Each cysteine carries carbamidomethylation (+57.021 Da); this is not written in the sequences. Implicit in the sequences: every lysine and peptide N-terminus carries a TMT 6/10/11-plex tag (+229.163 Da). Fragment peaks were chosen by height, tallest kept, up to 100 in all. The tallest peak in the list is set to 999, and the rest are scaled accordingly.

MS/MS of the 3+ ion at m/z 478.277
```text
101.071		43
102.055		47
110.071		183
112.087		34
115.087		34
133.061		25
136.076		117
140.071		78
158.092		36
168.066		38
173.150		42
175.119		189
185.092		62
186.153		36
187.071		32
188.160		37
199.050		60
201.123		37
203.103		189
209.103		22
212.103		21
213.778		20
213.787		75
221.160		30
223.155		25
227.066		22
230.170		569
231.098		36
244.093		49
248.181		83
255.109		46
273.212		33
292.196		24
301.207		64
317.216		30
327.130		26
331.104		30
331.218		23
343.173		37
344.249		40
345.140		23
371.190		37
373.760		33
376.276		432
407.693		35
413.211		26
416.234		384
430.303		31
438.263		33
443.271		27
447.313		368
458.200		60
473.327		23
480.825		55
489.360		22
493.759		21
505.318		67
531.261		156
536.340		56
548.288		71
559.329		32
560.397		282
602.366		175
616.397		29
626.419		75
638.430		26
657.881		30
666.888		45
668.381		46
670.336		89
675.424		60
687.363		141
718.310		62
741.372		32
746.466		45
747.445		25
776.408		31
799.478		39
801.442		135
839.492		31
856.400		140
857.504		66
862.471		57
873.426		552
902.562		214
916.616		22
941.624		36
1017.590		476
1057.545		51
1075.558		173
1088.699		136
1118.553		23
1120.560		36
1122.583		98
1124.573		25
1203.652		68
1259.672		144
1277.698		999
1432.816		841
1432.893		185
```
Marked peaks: [(112.087, "immonium R-NH3"), (230.170, "cleaved tag"), (273.212, "a1"), (301.207, "b1"), (343.173, "int. DRA"), (371.190, "b5-NH3^2"), (376.276, "y1"), (416.234, "b2"), (443.271, "y6-NH3^2"), (447.313, "y2"), (458.200, "int. DDRA"), (493.759, "b7^2"), (531.261, "b3"), (560.397, "y3"), (670.336, "b4-NH3"), (675.424, "y4"), (687.363, "b4"), (741.372, "b5-NH3"), (746.466, "y5"), (856.400, "b6-NH3"), (873.426, "b6"), (902.562, "y6"), (1017.590, "y7"), (1057.545, "b8"), (1432.816, "prec")]
Match: ADDRADLAK
Match confidence: confident
Competing matches: -
PTMs: only the fixed ones | Formula: C55[13C]8H107N15[15N]2O20 | Calculated mass: 1431.8087 Da | Intensity explained: 50% | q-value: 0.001 | Measured neutral mass: 1431.809 Da | Peptide ends: one end was not made by the enzyme

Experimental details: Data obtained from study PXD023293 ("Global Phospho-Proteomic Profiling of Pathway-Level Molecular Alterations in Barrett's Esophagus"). Species: Homo sapiens. Experimental condition: material: esophageal biopsy; multiplexed: Barrett's esophagus, paired adjacent normal and non-Barrett's control biopsies. Proteins were subjected to digestion with trypsin. Which instrument? Q Exactive HF-X. Fragments with a clear isotope pattern were recalculated as singly charged ions.